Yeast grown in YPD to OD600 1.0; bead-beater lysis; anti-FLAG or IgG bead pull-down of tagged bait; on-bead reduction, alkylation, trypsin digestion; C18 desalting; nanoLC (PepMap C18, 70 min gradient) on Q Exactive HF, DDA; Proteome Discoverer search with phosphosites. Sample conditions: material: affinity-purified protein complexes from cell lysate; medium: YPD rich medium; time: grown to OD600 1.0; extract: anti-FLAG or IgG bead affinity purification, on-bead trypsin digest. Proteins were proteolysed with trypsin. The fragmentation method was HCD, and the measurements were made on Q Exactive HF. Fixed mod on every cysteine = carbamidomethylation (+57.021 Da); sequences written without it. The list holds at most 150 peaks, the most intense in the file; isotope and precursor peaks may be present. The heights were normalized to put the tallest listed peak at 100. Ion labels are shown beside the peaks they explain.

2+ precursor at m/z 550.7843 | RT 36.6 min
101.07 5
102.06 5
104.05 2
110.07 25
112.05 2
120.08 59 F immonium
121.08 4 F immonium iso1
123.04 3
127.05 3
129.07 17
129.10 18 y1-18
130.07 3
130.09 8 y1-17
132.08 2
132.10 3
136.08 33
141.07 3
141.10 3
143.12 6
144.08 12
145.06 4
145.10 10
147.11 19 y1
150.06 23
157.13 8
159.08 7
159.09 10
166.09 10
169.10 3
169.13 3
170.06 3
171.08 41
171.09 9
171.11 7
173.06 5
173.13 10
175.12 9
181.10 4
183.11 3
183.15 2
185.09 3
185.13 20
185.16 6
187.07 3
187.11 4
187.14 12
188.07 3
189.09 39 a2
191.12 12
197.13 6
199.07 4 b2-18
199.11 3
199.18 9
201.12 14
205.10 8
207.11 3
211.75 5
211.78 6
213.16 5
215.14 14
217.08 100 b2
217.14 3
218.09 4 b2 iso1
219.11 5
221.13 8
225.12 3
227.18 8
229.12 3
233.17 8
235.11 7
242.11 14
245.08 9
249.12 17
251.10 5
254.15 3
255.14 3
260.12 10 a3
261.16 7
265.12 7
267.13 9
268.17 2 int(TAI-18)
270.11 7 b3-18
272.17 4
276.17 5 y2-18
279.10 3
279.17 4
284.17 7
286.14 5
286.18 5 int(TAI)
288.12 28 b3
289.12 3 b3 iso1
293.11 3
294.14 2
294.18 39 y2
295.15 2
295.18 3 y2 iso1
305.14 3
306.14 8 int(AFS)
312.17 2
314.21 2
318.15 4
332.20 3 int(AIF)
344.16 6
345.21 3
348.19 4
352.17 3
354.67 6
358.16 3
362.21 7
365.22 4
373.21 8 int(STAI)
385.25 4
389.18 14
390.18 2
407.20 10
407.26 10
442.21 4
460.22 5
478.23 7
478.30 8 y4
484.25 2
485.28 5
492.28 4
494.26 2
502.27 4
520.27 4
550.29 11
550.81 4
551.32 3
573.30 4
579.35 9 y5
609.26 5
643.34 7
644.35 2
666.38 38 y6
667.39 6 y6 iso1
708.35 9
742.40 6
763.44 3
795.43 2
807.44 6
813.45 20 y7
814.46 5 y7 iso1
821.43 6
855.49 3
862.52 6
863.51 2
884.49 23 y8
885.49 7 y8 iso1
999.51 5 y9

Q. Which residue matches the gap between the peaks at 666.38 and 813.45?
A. gap=147.07; residue=phenylalanine (F); residue mass=147.07

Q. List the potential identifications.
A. TDAFSTAIFK (confident, 99%)

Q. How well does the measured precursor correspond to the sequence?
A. The computed m/z is 550.7848; the error is therefore -0.8 ppm.

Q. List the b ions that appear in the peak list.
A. b2 and b3.